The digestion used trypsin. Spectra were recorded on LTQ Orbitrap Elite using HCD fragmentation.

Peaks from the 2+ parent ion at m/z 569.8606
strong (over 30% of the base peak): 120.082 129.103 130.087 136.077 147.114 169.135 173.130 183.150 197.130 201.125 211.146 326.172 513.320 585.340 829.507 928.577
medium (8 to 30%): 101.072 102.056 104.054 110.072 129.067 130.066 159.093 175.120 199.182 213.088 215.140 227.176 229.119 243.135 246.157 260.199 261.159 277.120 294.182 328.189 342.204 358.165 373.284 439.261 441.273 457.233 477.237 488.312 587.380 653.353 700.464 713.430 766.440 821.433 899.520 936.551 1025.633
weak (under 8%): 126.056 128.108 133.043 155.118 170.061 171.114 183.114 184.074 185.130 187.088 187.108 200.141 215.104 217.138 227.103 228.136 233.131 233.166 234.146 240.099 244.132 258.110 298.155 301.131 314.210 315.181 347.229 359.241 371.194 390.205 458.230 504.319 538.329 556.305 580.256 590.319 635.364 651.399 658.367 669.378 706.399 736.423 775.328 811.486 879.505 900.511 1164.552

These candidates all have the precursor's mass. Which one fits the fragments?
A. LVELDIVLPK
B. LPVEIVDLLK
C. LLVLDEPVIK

It's B: LPVEIVDLLK. Matched b and y ions: 4 for A, 13 for B and 6 for C.

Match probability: 0.99
Ions assigned: 129.103 -> y1-H2O, 829.507 -> y7, 147.114 -> y1, 928.577 -> y8, 183.150 -> a2, 513.320 -> y9++, 211.146 -> b2, 326.172 -> int(PVE), 130.087 -> y1-NH3, 439.261 -> b4, 700.464 -> y6, 102.056 -> E immonium, 328.189 -> int(IVD), 488.312 -> y4, 260.199 -> y2, 587.380 -> y5, 457.233 -> int(EIVD), 653.353 -> int(PVEIVD), 373.284 -> y3, 766.440 -> b7, 1025.633 -> y9, 441.273 -> int(VEIV), 342.204 -> int(VEI), 504.319 -> y9-H2O++, 538.329 -> int(PVEIV)